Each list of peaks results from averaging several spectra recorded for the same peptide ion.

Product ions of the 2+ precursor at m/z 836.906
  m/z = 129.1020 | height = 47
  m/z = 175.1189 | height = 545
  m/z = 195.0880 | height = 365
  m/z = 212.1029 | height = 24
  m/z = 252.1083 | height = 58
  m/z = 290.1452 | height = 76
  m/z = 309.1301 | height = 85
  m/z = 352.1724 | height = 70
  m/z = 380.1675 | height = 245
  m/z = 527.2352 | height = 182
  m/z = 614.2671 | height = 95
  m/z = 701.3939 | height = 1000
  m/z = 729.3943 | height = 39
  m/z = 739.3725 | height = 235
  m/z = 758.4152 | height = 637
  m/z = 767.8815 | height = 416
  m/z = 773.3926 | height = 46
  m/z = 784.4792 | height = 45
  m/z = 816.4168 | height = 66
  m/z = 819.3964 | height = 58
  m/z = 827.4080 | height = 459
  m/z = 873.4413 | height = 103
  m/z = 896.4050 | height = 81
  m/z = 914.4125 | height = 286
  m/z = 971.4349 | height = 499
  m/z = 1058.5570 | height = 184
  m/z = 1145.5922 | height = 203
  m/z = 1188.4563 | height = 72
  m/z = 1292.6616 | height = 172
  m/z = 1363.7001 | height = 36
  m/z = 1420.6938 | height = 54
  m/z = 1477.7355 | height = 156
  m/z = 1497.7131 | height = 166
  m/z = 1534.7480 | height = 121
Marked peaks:
mz,ion
175.1189,y1
290.1452,y2
701.3939,y6
816.4168,y7
195.0880,b2
252.1083,b3
309.1301,b4
380.1675,b5
527.2352,b6
614.2671,b7
352.1724,a5
Candidate peptides:
- HGGGAFSGK[Carboxymethyl]DPSKVDR, probability 0.99
Theoretical neutral mass: 1671.7965 Da
Matched intensity: 40%
Backbone bonds with an ion: 10 of 15
Protein: S-adenosylmethionine synthase (metK, P0A817)
Location: 258-273
Species: Escherichia coli
Residues whose order the peaks leave open: H1-G2, G8-K9, P11-V14

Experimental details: Species: Escherichia coli. Fragmentation type: HCD.